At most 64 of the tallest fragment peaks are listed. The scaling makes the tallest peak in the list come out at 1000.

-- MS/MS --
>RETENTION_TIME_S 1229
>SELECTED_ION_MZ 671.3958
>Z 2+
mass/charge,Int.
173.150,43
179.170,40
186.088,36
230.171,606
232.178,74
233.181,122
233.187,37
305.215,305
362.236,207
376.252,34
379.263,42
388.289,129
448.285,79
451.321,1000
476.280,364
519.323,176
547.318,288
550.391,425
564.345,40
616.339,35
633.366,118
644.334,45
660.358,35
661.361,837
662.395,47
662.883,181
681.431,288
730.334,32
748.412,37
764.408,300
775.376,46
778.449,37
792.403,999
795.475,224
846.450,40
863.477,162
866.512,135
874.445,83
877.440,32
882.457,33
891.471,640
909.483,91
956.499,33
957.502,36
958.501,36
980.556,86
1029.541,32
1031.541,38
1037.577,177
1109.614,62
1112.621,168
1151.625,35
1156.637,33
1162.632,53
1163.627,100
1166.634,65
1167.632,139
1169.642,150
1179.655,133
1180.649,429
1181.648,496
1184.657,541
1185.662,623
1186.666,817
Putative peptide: [TMTpro]-GNANMVK[TMTpro]
Certainty: 99%
Other contenders: none close
Chemical formula: C45[13C]14H102N12[15N]4O16S
Monoisotopic mass: 1340.7732 Da
Precursor mass error: +2.9 ppm
Intensity explained: 55%
Protein: Ankyrin-3 (Ank3, G5E8K5)
Position in protein: 262-268
Species: Mus musculus
Measured neutral mass: 1340.777 Da
Explained peaks:
- y1+, 451.321
- y2+, 550.391
- y3+, 681.431
- y4+, 795.475
- y5+, 866.512
- y6+, 980.556
- b1+, 362.236
- b2+, 476.280
- b3+, 547.318
- b4+, 661.361
- b5+, 792.403
- b6+, 891.471
- y4-NH3+, 778.449
- b4-NH3+, 644.334
- b5-NH3+, 775.376
- b6-NH3+, 874.445
- a2+, 448.285
- a3+, 519.323
- a4+, 633.366
- a5+, 764.408
- a6+, 863.477
- precursor-H2O++, 662.395
- precursor-NH3++, 662.883
- int(NA), 186.088
- tag ion, 305.215

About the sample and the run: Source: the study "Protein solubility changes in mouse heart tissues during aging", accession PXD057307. This sample is of Mus musculus origin. Recorded for this sample: material: heart tissue; fraction: 40. For digestion, trypsin was used. The mass spectrometer used was Q Exactive HF, with HCD as the fragmentation method.